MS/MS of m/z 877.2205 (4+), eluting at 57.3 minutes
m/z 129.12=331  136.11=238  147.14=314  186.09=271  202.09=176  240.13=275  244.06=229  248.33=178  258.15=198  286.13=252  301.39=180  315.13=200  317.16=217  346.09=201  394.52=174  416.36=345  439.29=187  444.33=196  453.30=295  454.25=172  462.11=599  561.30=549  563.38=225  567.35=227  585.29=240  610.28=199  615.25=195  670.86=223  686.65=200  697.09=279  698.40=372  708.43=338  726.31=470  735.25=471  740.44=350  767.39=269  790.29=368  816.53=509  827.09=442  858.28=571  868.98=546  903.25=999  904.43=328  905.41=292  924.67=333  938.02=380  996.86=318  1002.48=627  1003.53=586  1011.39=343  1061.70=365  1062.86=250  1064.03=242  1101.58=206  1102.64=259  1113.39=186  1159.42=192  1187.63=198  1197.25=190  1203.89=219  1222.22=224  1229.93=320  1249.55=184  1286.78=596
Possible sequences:
#1 EGVVHSVNTVAEKTKEQANVVGGAVVSGVNQVATK	probable
Elemental formula: C149H253N45O52
Calculated monoisotopic mass: 3504.8536 Da
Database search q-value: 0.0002
Species: Xenopus laevis
Measured neutral mass: 3504.853 Da
Assignments:
147.14	y1
248.33	y2
816.53	y8
903.25	y9
1002.48	y10
1229.93	y13
1286.78	y14
286.13	b3
708.43	b7
726.31	b14++
1011.39	b19++
129.12	y1-H2O
258.15	a3
904.43	y9 isotope

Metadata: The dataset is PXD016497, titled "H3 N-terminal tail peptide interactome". Origin (species): Xenopus laevis. Sample details: material: egg extract; extract: biotinylated H3.3 N-terminal tail peptide pull-down, streptavidin beads. Peptides were produced with trypsin as the protease. MS2 spectra: HCD, acquired on Orbitrap Fusion. Expect fragment mass errors of up to 0.5 m/z.